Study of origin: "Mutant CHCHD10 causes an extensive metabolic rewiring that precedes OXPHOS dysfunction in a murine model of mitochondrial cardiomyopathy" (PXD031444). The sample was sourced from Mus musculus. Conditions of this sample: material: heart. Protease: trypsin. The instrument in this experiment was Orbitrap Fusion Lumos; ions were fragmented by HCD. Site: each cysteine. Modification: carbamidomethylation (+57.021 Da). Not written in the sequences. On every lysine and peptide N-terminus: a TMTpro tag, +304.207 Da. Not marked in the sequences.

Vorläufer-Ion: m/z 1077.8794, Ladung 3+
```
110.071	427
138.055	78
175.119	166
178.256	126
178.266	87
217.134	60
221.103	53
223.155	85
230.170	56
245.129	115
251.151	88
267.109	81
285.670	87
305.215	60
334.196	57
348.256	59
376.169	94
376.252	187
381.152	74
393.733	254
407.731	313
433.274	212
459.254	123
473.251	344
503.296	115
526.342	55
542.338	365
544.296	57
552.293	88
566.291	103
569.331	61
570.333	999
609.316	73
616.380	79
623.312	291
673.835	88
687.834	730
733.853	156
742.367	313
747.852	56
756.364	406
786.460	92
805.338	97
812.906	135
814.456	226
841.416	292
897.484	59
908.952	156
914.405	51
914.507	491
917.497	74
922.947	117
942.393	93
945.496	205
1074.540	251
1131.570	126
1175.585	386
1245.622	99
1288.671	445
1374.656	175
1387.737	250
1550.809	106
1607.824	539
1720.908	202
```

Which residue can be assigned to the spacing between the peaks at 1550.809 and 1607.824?
The interval measures 57.015 and matches glycine (G), residue mass 57.021.

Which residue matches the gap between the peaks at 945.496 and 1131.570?
The distance between the peaks is 186.074, which fits the residue mass of tryptophan (W), 186.079.

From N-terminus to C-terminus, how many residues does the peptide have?
It contains 26 residues.

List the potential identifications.
AGHPFMWNEHLGYVLTCPSNLGTGLR
Probability correct: 99%

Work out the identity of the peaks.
{"immonium H": 110.071, "y1": 175.119, "int. PF-CO": 217.134, "int. HL-CO": 223.155, "int. PF": 245.129, "int. HL": 251.151, "int. EH": 267.109, "b3^2": 285.670, "cleaved tag": 305.215, "b4^2": 334.196, "a1": 348.256, "int. PFM": 376.169, "b1": 376.252, "int. NEH": 381.152, "b5^2": 407.731, "b2": 433.274, "b6^2": 473.251, "y5": 503.296, "a3": 542.338, "b7^2": 566.291, "b3": 570.333, "y6": 616.380, "b8^2": 623.312, "b9^2": 687.834, "b10-NH3^2": 747.852, "b10^2": 756.364, "a5": 786.460, "int. PFMWNE": 805.338, "b11^2": 812.906, "b5": 814.456, "b12^2": 841.416, "y9-NH3": 897.484, "y9": 914.507, "a6": 917.497, "b13^2": 922.947, "b6": 945.496, "y10": 1074.540, "b7": 1131.570, "y11": 1175.585, "b8": 1245.622, "y12": 1288.671, "b9": 1374.656, "y13": 1387.737, "y14": 1550.809, "y15": 1607.824, "y16": 1720.908}

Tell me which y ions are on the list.
y1, y5, y6, y9, y10, y11, y12, y13, y14, y15 and y16.

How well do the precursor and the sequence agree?
The m/z should be 1077.8766 in theory, so the error is +2.6 ppm.

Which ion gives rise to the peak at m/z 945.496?
Peak m/z 945.496 -> b6: the first 6 residues (AGHPFM), charge 1+.

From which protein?
Creatine kinase M-type (Ckm, P07310), residues 267 to 292.